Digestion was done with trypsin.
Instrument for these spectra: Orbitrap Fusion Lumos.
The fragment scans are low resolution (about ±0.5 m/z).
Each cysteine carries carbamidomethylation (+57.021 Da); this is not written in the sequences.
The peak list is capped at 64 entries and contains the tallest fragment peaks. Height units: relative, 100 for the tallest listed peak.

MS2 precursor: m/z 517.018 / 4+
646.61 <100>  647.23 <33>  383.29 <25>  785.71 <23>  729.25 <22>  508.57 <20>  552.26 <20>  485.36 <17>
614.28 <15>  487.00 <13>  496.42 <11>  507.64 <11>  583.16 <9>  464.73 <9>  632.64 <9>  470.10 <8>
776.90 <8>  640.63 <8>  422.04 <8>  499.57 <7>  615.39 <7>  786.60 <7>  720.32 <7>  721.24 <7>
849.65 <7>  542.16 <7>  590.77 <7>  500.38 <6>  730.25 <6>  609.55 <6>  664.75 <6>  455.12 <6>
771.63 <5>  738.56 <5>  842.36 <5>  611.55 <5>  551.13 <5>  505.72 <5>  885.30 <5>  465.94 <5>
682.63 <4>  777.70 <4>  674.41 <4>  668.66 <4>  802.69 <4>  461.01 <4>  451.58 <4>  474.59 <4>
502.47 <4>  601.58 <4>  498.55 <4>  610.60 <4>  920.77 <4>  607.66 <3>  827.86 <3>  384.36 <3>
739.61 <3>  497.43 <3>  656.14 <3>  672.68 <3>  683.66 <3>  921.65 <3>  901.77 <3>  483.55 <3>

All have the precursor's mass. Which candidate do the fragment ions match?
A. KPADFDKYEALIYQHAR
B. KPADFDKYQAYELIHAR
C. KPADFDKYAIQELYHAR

Chosen: B (KPADFDKYQAYELIHAR). A count of matched b and y ions gives 20 for A, 28 for B and 20 for C.

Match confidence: confident
Peak annotations: y3 (383.29), y3 isotope (384.36), y11+++ (464.73), y8++ (487.00), y4 (496.42), y4 isotope (497.43), y13+++ (552.26), b10++ (583.16), y15+++ (614.28), y10++ (632.64), y16+++ (646.61), b6 (674.41), b12++ (729.25), y6 (738.56), b13++ (785.71)